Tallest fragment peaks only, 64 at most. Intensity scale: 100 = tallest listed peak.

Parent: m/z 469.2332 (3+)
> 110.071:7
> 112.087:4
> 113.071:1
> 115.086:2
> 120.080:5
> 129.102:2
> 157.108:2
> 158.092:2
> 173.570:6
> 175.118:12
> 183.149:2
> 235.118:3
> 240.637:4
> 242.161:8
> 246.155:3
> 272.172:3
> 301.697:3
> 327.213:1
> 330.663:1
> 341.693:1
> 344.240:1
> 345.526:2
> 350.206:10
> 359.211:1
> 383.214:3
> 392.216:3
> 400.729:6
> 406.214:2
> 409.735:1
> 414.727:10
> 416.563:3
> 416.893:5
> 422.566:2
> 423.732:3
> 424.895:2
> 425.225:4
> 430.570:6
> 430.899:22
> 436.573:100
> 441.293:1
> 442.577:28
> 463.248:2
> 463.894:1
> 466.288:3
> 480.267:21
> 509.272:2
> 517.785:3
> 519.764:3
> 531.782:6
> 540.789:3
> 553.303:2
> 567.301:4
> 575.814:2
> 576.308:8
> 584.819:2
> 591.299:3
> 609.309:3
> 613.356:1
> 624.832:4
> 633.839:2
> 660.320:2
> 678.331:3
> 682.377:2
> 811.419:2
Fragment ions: y_1 +R = 175.12 | y_2 +A = 246.16 | y_3 +H = 383.21 | y_4 +P = 480.27 | y_4^2+ = 240.64 | y_5 +E = 609.31 | b_3 +RIG = 327.21 | b_4^2+ +R = 242.16 | y_1-H2O = 157.11 | y_1-NH3 = 158.09 | y_5-H2O = 591.30 | y_6-H3PO4 = 678.33 | y_9-H3PO4^2+ = 519.76 | y_10-H3PO4^2+ = 576.31 | b_4-NH3 = 466.29 | b_5-NH3 = 613.36 | b_6-H3PO4^2+ = 350.21 | b_7-H3PO4^2+ = 414.73 | b_9-H3PO4^2+ = 531.78 | b_10-H3PO4^2+ = 567.30 | precursor-H3PO4^3+ = 436.57 | int PH = 235.12 | immonium H = 110.07 | immonium R-NH3 = 112.09 | immonium F = 120.08
Top hit: RIGRFS(ph)EPHAR, 99%
Modifications: phosphorylation on S6
Elemental formula: C57H93N22O18P
Theoretical neutral mass: 1404.6776 Da
Share of listed intensity explained: 62%
Backbone bonds with an ion: 7 of 10
Measured neutral mass: 1404.678 Da
Order taken from the database: R1-G3, F5-S6

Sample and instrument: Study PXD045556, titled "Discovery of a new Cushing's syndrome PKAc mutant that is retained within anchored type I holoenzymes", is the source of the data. Species in the dataset: Escherichia coli and Homo sapiens. Experimental condition: material: purified recombinant PKA catalytic subunit; genotype: PKAc W196G; method: nano-LC C18, Orbitrap Fusion, HCD DDA.